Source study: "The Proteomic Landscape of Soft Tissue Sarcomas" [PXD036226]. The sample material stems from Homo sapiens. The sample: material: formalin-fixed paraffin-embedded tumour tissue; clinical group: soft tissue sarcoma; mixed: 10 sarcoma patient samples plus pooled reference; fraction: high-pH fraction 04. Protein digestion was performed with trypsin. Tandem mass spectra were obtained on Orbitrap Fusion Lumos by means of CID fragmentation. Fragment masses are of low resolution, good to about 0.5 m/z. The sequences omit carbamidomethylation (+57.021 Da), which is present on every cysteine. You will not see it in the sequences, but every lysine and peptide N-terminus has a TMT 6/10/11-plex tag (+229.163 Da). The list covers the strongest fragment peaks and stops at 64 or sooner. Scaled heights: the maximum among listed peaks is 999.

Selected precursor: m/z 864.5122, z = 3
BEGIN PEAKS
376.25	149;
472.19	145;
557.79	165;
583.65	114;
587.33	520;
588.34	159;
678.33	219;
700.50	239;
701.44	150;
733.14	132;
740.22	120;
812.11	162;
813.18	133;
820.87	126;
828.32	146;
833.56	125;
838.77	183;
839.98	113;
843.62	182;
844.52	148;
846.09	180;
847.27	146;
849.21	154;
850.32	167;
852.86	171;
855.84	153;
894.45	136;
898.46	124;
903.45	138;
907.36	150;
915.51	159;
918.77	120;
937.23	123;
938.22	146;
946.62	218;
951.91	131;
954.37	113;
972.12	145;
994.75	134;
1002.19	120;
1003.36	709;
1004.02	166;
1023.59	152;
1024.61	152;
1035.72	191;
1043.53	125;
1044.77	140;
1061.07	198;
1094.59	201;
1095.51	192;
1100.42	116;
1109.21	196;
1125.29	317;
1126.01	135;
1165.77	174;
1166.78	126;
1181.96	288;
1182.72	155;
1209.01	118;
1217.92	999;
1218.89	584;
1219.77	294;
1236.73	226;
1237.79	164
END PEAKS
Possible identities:
* IEDLSQQAQLAAAE(+14.02)KFK: 85%
Calculated mass: 2590.4939 Da
Error: +8.1 ppm
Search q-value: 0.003
From protein: Nascent polypeptide-associated complex subunit alpha (NACA, Q13765)
Marked peaks: y1 +K (376.25), y4 +E(+14.02)KF (1023.59), y5 +A (1094.59), y6 +A (1165.77), y7 +A (1236.73), y13²⁺ (946.62), y14²⁺ +L (1003.36), y15²⁺ +D (1061.07), y16²⁺ +E (1125.29), b3 +IED (587.33), b4 +L (700.50), b6 +SQ (915.51), b7 +Q (1043.53), b8²⁺ +A (557.79), b10²⁺ +QL (678.33), b6-NH3 (898.46), b3 13C (588.34), y6 13C (1166.78), y7 13C (1237.79)